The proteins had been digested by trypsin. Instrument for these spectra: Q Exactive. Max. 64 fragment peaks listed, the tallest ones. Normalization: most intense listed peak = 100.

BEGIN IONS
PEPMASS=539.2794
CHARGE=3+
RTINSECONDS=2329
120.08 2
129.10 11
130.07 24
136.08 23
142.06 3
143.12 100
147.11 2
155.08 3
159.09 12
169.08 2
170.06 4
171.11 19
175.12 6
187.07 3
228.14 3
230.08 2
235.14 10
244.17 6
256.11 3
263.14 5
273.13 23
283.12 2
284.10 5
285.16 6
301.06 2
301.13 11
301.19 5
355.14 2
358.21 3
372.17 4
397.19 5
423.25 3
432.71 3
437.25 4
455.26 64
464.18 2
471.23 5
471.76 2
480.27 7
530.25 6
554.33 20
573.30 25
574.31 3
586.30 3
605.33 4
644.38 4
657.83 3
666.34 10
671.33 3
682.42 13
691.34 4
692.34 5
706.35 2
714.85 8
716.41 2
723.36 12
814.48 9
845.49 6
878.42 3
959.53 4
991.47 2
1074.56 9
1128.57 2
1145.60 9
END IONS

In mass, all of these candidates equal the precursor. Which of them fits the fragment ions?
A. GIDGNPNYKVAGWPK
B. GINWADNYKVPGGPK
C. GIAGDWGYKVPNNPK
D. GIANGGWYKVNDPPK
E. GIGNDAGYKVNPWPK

Answer: B

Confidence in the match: 99%
Matched peaks: 147.11 = y1+ +K, 244.17 = y2+ +P, 301.19 = y3+ +G, 358.21 = y4+ +G, 455.26 = y5+ +P, 228.14 = y5++, 554.33 = y6+ +V, 682.42 = y7+ +K, 845.49 = y8+ +Y, 423.25 = y8++, 959.53 = y9+ +N, 480.27 = y9++, 1074.56 = y10+ +D, 1145.60 = y11+ +A, 573.30 = y11++, 666.34 = y12++ +W, 723.36 = y13++ +N, 171.11 = b2+ +GI, 285.16 = b3+ +N, 129.10 = y1-H2O+, 471.76 = y9-NH3++, 1128.57 = y11-NH3+, 657.83 = y12-NH3++, 714.85 = y13-NH3++, 143.12 = a2+, 155.08 = PG internal, 187.07 = AD internal, 230.08 = DN internal, 273.13 = NW-CO internal, 301.13 = NW internal, 372.17 = NWA internal, 464.18 = ADNY internal, 136.08 = Imm-Y, 159.09 = Imm-W